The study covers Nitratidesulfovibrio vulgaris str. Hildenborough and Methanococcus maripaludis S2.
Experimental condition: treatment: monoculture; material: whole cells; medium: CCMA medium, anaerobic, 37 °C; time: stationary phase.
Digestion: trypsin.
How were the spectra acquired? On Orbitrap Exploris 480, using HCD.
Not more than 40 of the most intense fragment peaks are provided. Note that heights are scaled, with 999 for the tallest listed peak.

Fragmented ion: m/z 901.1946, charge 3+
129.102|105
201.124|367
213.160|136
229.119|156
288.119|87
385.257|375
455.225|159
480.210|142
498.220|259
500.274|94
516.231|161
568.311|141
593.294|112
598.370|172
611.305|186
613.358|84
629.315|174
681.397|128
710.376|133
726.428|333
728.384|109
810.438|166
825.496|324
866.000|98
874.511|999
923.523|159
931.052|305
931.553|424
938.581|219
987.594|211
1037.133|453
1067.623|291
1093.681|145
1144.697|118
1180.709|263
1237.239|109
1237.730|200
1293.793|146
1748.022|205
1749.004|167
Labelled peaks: 201.124 is a2, 213.160 is IV internal, 229.119 is b2, 288.119 is ADT internal, 385.257 is y3, 455.225 is PNDK internal, 498.220 is b5-18, 516.231 is b5, 568.311 is PNDKL internal, 598.370 is y5, 611.305 is b6-18, 629.315 is b6, 681.397 is PNDKLL internal, 710.376 is b7-18, 726.428 is y6, 728.384 is b7, 825.496 is y7, 866.000 is y15-17^2, 874.511 is y15^2, 931.052 is y16^2, 931.553 is y16^2 M+1, 938.581 is y8, 987.594 is y17^2, 1037.133 is y18^2, 1067.623 is y9, 1093.681 is y19^2, 1180.709 is y10, 1293.793 is y11, 1748.022 is y15
Shortlist:
1. EVADTIVIIPNDKLLEIVQNVPLR 99%
Modifications: none
Elemental formula: C122H209N31O37
Calculated mass: 2700.5426 Da
Share of listed intensity explained: 83%
Protein: Cell division protein FtsZ (ftsZ, Q6LXB6)
Location: 180-203
Organism: Methanococcus maripaludis
Measured neutral mass: 2700.562 Da
Order taken from the database: E1-V2, A3-T5, P10-K13, N20-V21, P22-R24